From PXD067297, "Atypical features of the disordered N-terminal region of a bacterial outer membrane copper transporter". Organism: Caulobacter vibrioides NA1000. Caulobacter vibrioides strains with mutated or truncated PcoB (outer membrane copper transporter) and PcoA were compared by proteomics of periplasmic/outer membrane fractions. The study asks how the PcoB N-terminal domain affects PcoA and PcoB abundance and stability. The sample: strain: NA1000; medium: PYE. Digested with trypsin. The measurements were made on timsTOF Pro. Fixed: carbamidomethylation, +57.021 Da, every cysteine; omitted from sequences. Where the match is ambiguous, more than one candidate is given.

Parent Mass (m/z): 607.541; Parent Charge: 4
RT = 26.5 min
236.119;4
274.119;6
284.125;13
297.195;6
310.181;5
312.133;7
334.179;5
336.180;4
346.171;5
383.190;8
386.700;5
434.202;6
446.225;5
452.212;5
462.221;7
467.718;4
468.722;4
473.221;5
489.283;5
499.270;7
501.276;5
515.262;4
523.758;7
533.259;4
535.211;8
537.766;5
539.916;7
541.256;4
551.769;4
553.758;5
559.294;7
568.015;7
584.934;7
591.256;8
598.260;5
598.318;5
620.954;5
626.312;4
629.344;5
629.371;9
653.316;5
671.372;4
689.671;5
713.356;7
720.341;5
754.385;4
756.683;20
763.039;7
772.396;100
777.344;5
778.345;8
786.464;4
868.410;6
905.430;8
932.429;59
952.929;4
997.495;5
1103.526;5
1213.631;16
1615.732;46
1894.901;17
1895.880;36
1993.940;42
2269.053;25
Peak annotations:
462.221 → y4
591.256 → y5
777.344 → y6
905.430 → y7
1615.732 → y14
584.934 → y15+++
1894.901 → y17
1993.940 → y18
997.495 → y18++
434.202 → b4
515.262 → b5-H2O
446.225 → b9-H2O++
284.125 → int PGE
383.190 → int PGEV
Proposed sequence: AAQYVAAHPGEVCPAKWEEGEK (confidence 0.90)
Calculated monoisotopic mass: 2426.1325 Da | Matched intensity: 27% | Backbone bonds with an ion: 8 of 21 | Protein match: Alkyl hydroperoxide reductase C (CCNA_03012, A0A0H3CDP2) | Species: Caulobacter vibrioides | Precursor neutral mass: 2426.135 Da